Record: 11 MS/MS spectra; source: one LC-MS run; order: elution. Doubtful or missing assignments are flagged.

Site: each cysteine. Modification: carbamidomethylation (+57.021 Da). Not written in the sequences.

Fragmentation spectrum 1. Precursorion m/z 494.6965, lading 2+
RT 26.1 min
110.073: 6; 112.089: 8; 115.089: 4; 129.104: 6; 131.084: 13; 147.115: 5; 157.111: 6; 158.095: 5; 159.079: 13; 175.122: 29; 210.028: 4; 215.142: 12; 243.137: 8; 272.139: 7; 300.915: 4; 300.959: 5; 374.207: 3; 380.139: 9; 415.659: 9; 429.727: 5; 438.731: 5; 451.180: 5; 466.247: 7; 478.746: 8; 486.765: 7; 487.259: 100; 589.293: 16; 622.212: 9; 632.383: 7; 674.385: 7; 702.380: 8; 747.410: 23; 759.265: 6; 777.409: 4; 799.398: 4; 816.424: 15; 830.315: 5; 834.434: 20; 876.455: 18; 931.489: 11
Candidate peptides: not identified
Observed mass: 987.378 Da

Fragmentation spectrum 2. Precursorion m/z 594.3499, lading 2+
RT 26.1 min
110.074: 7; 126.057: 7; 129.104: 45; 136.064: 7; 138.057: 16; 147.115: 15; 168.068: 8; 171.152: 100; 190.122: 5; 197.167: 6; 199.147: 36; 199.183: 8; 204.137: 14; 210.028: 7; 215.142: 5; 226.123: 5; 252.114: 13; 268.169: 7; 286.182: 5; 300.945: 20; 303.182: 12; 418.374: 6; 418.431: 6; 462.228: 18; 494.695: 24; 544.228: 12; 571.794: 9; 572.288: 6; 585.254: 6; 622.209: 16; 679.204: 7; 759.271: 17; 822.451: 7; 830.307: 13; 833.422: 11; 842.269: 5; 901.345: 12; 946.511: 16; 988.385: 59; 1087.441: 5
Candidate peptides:
#1 KIISNNNSIGK: 0.80
Observed mass: 1186.685 Da
Fragment assignments: 147.115 (y1); 204.137 (y2); 833.422 (y8); 946.511 (y9)

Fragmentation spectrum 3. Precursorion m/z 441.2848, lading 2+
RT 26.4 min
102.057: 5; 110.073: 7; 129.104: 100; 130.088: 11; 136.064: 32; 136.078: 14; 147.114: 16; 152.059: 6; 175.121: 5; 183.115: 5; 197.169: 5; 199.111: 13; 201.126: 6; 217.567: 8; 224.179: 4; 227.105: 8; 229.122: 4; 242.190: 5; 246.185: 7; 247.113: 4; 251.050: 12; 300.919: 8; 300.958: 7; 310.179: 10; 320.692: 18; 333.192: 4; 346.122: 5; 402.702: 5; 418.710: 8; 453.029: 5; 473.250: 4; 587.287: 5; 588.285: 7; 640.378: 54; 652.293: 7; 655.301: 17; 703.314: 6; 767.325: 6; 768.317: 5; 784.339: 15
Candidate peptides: no peptide assigned
Observed mass: 880.555 Da

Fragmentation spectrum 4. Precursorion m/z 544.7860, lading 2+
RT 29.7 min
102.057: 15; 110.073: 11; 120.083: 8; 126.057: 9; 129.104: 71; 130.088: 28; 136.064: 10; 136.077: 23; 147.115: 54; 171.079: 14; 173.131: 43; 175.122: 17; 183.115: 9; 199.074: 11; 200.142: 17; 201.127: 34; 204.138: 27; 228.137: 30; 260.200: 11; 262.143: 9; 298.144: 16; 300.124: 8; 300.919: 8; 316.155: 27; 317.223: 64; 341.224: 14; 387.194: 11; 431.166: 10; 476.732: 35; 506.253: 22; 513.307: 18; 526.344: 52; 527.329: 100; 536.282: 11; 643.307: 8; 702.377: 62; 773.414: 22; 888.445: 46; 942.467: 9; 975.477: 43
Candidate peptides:
#1 LSVAEQQADK: 0.40
Observed mass: 1087.557 Da
Fragment assignments: 102.057 (E immonium); 129.104 (y1-H2O); 130.088 (y1-NH3); 147.115 (y1); 173.131 (a2); 183.115 (b2-H2O); 201.127 (b2); 262.143 (y2); 316.155 (y3-NH3); 387.194 (internal SVAE); 536.282 (prec-NH3 2+); 888.445 (y8); 942.467 (b9); 975.477 (y9)

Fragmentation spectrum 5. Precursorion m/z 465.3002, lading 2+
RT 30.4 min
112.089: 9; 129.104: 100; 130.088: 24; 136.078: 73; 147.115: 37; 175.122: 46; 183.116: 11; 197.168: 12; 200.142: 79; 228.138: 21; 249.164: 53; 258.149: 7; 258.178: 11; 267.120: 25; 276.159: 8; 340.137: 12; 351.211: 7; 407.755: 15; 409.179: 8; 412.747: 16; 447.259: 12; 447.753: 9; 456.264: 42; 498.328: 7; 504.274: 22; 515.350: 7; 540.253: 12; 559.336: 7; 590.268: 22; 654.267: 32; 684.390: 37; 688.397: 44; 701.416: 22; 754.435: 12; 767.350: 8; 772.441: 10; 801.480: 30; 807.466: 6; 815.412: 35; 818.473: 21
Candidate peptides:
#1 KIGLNTGVK: 0.80
Observed mass: 928.586 Da
Fragment assignments: 130.088 (y1-NH3); 147.115 (y1); 684.390 (b7); 688.397 (y7); 801.480 (y8)

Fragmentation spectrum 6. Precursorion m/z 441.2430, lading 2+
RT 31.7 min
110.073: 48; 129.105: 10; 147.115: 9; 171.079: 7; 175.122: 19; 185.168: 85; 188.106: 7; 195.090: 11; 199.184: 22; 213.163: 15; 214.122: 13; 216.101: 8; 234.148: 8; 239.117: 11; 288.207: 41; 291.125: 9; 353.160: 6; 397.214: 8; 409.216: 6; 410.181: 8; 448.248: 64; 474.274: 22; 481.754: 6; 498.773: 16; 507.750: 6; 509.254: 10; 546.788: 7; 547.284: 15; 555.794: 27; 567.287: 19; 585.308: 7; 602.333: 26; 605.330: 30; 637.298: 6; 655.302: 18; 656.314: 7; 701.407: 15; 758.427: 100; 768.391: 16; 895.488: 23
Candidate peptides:
#1 ILEEYSK: 0.90
Share of listed intensity explained: 12%
Observed mass: 880.471 Da
Fragment assignments: 129.105 (y1-H2O); 147.115 (y1); 199.184 (a2); 234.148 (y2); 397.214 (y3); 637.298 (y5-H2O); 655.302 (y5); 768.391 (y6)
Probably mixed in: IVNTHGVQGELR, charge 3, m/z 441.58; its peaks: 175.122 (y1); 213.163 (b2); 288.207 (y2); 474.274 (y4); 602.333 (y5); 701.407 (y6); 758.427 (y7); 895.488 (y8)

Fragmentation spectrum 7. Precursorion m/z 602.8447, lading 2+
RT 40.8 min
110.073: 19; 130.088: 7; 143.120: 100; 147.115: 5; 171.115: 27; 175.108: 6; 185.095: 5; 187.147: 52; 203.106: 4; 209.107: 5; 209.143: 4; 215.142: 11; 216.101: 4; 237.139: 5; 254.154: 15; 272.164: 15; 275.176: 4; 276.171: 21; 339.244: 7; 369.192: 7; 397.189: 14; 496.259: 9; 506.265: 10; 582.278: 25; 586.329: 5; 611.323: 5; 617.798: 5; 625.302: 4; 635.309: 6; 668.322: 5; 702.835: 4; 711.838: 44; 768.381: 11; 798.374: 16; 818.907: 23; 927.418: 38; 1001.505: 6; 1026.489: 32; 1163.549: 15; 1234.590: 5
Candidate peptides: no peptide assigned
Observed mass: 1203.675 Da

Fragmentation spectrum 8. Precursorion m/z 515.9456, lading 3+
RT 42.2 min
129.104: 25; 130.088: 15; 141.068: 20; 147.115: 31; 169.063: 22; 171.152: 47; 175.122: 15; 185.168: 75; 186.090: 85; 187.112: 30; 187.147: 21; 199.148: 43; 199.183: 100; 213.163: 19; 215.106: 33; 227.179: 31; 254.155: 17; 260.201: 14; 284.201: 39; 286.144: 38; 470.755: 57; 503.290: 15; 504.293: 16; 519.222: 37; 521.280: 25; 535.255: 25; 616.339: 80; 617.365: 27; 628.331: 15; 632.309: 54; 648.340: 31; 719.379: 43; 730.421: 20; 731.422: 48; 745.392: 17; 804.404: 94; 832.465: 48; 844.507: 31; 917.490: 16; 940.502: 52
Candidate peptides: unassigned
Observed mass: 1544.815 Da

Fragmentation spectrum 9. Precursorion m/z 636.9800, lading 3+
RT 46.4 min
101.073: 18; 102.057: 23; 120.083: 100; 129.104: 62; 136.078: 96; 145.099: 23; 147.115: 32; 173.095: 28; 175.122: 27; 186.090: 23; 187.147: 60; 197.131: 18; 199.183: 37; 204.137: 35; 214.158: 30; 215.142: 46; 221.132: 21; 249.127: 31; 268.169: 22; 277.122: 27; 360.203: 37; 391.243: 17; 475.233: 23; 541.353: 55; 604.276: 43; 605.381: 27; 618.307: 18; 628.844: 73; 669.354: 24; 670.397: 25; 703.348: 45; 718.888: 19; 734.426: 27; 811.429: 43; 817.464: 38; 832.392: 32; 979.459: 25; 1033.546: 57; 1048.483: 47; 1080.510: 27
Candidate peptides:
#1 TLEEGQAVTFEVEDGQR as its M+1 isotope: 0.90
Share of listed intensity explained: 36%
Observed mass: 1907.918 Da (M+1 peak)
Fragment assignments: 101.073 (Q immonium); 102.057 (E immonium); 120.083 (F immonium); 175.122 (y1); 187.147 (a2); 197.131 (b2-H2O); 215.142 (b2); 360.203 (y3); 475.233 (y4); 604.276 (y5); 703.348 (y6); 832.392 (y7); 979.459 (y8); 1080.510 (y9)
Probably mixed in: QLSEFEPAVVR, charge 2, m/z 637.86; its peaks: 541.353 (y5); 670.397 (y6); 817.464 (y7); 1033.546 (y9)

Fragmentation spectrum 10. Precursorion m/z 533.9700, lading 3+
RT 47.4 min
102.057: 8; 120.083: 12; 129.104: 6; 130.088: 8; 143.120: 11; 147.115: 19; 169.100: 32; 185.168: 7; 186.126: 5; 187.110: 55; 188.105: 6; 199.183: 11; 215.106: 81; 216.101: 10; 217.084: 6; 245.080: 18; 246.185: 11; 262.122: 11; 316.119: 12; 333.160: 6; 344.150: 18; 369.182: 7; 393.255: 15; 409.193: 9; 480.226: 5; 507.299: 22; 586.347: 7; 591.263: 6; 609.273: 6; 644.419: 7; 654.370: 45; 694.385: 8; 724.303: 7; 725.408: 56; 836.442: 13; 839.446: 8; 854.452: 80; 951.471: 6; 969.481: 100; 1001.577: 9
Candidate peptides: unknown
Observed mass: 1598.888 Da

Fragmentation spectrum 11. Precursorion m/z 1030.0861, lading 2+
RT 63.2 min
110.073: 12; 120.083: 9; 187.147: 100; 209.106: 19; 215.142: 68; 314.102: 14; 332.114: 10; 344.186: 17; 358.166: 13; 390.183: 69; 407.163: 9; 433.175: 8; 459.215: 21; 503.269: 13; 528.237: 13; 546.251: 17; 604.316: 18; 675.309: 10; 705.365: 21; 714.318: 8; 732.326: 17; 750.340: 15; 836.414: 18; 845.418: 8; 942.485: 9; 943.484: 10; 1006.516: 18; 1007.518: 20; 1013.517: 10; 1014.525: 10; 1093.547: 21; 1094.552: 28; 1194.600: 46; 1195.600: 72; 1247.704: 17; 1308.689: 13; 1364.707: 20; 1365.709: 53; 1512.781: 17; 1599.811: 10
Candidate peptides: unidentified
Observed mass: 2058.158 Da

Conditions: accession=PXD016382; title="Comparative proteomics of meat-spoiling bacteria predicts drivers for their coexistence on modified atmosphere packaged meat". The proteins underwent trypsin digestion. Spectra from Q Exactive HF-X, fragmentation method HCD.